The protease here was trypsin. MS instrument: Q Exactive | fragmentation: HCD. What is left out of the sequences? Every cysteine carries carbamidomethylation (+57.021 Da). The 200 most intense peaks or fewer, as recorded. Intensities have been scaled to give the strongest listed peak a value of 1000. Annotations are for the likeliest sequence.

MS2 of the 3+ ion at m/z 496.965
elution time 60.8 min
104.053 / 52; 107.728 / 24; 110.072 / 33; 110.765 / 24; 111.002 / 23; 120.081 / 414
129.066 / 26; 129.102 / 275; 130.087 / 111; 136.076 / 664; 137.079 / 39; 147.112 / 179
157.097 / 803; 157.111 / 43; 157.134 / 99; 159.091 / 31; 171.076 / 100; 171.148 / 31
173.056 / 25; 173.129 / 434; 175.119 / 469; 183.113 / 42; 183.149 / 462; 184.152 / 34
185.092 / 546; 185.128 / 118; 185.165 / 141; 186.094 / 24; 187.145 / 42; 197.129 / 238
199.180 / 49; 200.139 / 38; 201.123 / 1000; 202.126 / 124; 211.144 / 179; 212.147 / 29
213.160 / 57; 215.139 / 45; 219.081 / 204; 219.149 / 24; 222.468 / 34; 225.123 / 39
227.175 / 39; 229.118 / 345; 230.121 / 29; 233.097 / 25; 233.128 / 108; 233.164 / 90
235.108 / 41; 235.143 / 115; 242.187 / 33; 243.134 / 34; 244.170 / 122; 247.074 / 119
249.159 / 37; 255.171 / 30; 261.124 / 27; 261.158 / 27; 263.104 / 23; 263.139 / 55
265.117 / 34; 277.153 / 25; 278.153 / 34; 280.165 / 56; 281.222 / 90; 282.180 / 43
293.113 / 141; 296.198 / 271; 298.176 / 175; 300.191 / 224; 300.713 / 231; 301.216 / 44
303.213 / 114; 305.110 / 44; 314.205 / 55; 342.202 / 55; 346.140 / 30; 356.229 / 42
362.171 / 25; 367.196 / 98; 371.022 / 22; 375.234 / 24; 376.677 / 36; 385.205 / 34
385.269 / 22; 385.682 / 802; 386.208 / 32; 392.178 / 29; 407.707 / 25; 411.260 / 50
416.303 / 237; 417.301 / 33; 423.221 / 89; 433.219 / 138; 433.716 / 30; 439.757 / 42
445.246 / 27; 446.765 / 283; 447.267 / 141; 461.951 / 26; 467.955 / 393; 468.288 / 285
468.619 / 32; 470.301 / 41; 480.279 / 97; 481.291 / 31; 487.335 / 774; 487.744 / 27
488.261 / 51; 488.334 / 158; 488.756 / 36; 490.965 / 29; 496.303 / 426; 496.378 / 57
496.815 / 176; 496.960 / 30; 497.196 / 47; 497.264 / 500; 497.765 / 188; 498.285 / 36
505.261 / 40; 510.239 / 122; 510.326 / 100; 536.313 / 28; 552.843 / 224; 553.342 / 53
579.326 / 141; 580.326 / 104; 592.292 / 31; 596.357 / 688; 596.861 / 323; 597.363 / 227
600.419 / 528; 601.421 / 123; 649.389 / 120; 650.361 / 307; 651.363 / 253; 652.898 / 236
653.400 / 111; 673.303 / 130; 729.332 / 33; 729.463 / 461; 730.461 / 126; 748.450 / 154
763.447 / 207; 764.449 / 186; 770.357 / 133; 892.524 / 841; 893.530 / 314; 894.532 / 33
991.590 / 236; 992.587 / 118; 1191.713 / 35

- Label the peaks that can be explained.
  136.076 Imm-Y, 137.079 Imm-Y 13C, 157.097 a_2, 157.134 IA-CO internal, 173.129 IS-CO internal, 175.119 y_1, 183.113 IS-H2O internal, 183.149 PI-CO internal, 184.152 PI-CO internal 13C, 185.092 b_2, 185.128 IA internal, 185.165 LV-CO internal, 186.094 b_2 13C, 200.139 y_3-NH3++, 201.123 IS internal, 202.126 IS internal 13C, 211.144 PI internal, 212.147 PI internal 13C, 213.160 LV internal, 215.139 EI-CO internal, 225.123 EI-H2O internal, 235.143 VY-CO internal, 242.187 LK internal, 243.134 EI internal, 244.170 y_4++, 263.139 VY internal, 265.117 YE-CO internal, 280.165 b_3-H2O, 282.180 SLV-H2O internal, 293.113 YE internal, 296.198 ISL-H2O internal, 298.176 b_3, 300.191 SLV internal, 300.713 y_5++, 301.216 y_5++ 13C, 303.213 y_2, 314.205 ISL internal, 356.229 y_6-H2O++, 367.196 b_4-H2O, 385.205 b_4, 392.178 VYE internal, 411.260 PISL internal, 416.303 y_3, 446.765 y_7++, 447.267 y_7++ 13C, 467.955 y_12+++, 468.288 y_12+++ 13C, 468.619 y_12+++ 13C2, 480.279 b_5-H2O, 487.335 y_4, 488.334 y_4 13C, 490.965 parent-H2O+++, 510.326 PISLV internal, 552.843 y_9++, 553.342 y_9++ 13C, 596.357 y_10++, 596.861 y_10++ 13C, 597.363 y_10++ 13C2, 600.419 y_5, 601.421 y_5 13C, 652.898 y_11++, 653.400 y_11++ 13C, 729.463 y_6, 730.461 y_6 13C, 892.524 y_7, 893.530 y_7 13C, 894.532 y_7 13C2, 991.590 y_8, 992.587 y_8 13C, 1191.713 y_10

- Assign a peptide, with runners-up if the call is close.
  SPISLVYEIALKR (99%)